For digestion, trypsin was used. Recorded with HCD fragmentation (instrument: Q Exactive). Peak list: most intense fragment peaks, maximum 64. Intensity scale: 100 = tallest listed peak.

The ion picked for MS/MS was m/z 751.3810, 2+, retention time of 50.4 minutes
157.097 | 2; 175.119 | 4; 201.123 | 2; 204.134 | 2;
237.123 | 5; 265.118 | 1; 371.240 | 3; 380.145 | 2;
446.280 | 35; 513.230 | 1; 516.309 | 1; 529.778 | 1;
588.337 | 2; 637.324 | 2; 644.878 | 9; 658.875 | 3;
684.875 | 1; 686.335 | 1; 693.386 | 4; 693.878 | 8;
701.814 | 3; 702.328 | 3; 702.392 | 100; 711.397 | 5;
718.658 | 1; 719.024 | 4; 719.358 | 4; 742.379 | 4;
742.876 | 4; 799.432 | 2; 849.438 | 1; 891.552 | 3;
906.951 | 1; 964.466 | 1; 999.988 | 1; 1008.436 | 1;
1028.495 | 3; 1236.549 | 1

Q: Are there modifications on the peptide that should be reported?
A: Yes. Mods: phosphorylation on S6.

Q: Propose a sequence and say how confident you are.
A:
- DLGSAS[Phospho]PPVARPVR | near certain, 99%

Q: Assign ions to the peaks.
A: 175.119 (y1), 201.123 (a2), 371.240 (y3), 446.280 (y8++), 513.230 (b6-H3PO4), 516.309 (y10-H3PO4++), 529.778 (y9++), 588.337 (y12-H3PO4++), 637.324 (y12++), 644.878 (y13-H3PO4++), 702.392 (parent-H3PO4++), 742.379 (parent-H2O++), 742.876 (parent-H2O++ isotope), 891.552 (y8)